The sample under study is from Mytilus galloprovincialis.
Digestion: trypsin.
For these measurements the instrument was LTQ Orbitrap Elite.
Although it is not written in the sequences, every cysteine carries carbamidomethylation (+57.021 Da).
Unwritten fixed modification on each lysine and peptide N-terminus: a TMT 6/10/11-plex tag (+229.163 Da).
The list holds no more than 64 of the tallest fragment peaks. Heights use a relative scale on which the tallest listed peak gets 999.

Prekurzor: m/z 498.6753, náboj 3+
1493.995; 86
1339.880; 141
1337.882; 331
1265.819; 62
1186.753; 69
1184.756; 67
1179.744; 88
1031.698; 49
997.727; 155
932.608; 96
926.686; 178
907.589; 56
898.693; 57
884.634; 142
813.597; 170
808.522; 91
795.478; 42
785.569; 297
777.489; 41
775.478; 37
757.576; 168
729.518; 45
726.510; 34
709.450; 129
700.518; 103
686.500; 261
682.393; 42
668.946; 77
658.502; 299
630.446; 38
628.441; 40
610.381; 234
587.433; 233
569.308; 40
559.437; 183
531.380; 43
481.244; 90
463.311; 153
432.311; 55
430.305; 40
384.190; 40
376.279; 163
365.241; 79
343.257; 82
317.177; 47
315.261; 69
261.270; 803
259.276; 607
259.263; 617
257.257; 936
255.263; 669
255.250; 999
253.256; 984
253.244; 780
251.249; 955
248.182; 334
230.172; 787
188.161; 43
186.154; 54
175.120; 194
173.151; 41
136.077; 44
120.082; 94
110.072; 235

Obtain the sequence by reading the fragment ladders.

The neutral mass calculated from the precursor m/z 498.6753 and charge 3+ is 1493.004 Da.

The y ions, taken from the C-terminus, build up from water plus a proton (19.018):
y1 376.279: +357.261 = K(+229.16)
y2 463.311: +87.032 = S
y3 610.381: +147.070 = F
y4 709.450: +99.069 = V
y5 808.522: +99.072 = V
y6 907.589: +99.067 = V
Going from the last y ion to the whole peptide (MH+): 586.42 = K(+229.16) with the terminal +229.16

b-ion ladder, read starting at the N-terminus, from a single proton (1.007):
b1 587.433: +586.426 = K(+229.16) with the terminal +229.16
b2 686.500: +99.067 = V
b3 785.569: +99.069 = V
b4 884.634: +99.065 = V
The whole peptide (MH+ - H2O) lies 591.37 above the last b ion, matching a gap, not read here

The peptide matched here is KVVVFSK; its mass is calculated as 1492.995 Da.

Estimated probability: 0.99
Peak labels: y1 +K = 376.279 | y2 +S = 463.311 | y3 +F = 610.381 | y4 +V = 709.450 | y5 +V = 808.522 | y6 +V = 907.589 | b1 +K = 587.433 | b2 +V = 686.500 | b3 +V = 785.569 | b4 +V = 884.634 | a1 = 559.437 | a2 = 658.502 | a3 = 757.576 | imm. F = 120.082 | intact tag = 230.172
Another precursor seems to contribute: IKIIAPPER [z=3] - y1 = 175.120 | y5 = 569.308 | y6 = 682.393 | b2 = 700.518 | y7 = 795.478 | b3 = 813.597 | b4 = 926.686 | b5 = 997.727